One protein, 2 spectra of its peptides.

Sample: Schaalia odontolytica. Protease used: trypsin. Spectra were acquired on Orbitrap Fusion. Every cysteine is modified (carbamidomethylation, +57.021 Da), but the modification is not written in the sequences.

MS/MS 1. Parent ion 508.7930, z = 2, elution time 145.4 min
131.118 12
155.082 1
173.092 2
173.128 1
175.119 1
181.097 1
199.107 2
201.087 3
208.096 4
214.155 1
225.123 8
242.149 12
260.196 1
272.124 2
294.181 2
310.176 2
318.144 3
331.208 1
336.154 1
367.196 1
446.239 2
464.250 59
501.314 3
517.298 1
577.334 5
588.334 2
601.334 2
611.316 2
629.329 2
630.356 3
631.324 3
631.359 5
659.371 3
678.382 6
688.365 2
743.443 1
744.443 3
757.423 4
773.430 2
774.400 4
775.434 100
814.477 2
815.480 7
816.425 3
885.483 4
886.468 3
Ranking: {"LQPTIPGYK": "99%"}
Annotated peaks: {"155.082": "int. PG", "181.097": "int. PT-H2O", "199.107": "int. PT", "214.155": "a2", "225.123": "b2-NH3", "242.149": "b2", "310.176": "y2", "318.144": "int. PGY", "367.196": "y3", "446.239": "y4-H2O", "464.250": "y4", "577.334": "y5", "629.329": "int. PTIPGY", "678.382": "y6", "757.423": "y7-H2O", "775.434": "y7", "885.483": "y8-H2O", "886.468": "y8-NH3"}

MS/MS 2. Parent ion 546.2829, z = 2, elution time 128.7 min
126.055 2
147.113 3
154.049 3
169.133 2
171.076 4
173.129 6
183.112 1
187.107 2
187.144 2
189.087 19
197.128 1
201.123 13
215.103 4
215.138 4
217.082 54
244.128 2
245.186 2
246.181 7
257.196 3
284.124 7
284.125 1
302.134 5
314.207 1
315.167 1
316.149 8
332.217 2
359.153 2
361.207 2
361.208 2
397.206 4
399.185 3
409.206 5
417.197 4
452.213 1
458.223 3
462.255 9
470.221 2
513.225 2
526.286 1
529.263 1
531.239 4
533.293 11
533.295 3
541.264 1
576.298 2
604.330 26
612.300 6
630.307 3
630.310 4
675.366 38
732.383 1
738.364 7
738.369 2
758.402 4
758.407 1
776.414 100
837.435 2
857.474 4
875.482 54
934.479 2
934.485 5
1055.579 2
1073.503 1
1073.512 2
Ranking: {"SEVTAAATDVK": "99%"}
Annotated peaks: {"147.113": "y1", "173.129": "int. VT-CO", "183.112": "int. VT-H2O", "187.107": "int. DV-CO", "189.087": "a2", "201.123": "int. VT", "215.103": "int. DV", "217.082": "b2", "244.128": "int. TAA", "246.181": "y2", "315.167": "int. TAAA", "316.149": "b3", "359.153": "int. AATD", "361.208": "y3", "399.185": "b4-H2O", "417.197": "b4", "462.255": "y4", "470.221": "b5-H2O", "533.293": "y5", "541.264": "b6-H2O", "604.330": "y6", "612.300": "b7-H2O", "630.310": "b7", "675.366": "y7", "758.402": "y8-H2O", "776.414": "y8", "857.474": "y9-H2O", "875.482": "y9"}

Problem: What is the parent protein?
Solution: Phosphoenolpyruvate carboxykinase [GTP] (pckG, A0A6N2S620).

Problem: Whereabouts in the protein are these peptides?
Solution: LQPTIPGYK (283-291), SEVTAAATDVK (447-457).

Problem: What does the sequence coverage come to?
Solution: 20 of 612 residues covered (3%).